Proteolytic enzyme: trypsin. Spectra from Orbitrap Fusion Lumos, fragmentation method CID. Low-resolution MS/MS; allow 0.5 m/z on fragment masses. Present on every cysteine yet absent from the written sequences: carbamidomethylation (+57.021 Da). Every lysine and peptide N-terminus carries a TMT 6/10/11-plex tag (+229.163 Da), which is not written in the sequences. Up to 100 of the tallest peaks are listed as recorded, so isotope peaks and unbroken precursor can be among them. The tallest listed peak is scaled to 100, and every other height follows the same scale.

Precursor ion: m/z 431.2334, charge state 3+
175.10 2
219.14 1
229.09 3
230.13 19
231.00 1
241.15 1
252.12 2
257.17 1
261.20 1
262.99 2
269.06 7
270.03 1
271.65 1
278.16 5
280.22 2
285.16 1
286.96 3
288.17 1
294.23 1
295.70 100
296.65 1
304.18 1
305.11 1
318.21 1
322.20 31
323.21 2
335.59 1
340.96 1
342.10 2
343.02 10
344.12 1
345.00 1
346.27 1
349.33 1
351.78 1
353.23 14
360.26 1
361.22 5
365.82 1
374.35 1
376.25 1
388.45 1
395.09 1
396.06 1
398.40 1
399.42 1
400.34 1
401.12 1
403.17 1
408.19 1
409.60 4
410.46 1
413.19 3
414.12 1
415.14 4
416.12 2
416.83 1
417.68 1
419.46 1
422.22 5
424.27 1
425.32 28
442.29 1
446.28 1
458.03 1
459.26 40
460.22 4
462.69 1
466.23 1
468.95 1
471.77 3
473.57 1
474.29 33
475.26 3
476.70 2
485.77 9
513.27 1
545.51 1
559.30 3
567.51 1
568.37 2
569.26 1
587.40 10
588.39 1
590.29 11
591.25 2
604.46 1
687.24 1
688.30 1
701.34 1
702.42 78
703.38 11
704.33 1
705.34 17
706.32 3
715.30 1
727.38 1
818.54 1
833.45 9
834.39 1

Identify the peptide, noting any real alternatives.
MLIDMHFR [near certain, 99%]

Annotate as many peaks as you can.
* 175.10 = y1
* 322.20 = y2
* 459.26 = y3
* 590.29 = y4
* 295.70 = y4++
* 705.34 = y5
* 353.23 = y5++
* 409.60 = y6++
* 361.22 = b1
* 474.29 = b2
* 587.40 = b3
* 702.42 = b4
* 833.45 = b5
* 485.77 = b6++
* 425.32 = p-H2O+++
* 460.22 = y3 13C
* 475.26 = b2 13C
* 588.39 = b3 13C
* 591.25 = y4 13C
* 703.38 = b4 13C
* 706.32 = y5 13C
* 834.39 = b5 13C

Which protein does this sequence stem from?
Fragile X messenger ribonucleoprotein 1 (FMR1, Q06787), residues 183 to 190.

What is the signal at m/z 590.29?
m/z 590.29 is assigned as y4, that is, the last 4 residues (MHFR), charge 1+.

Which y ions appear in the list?
y1, y2, y3, y4, y5 and y6.

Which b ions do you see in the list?
b1, b2, b3, b4, b5 and b6.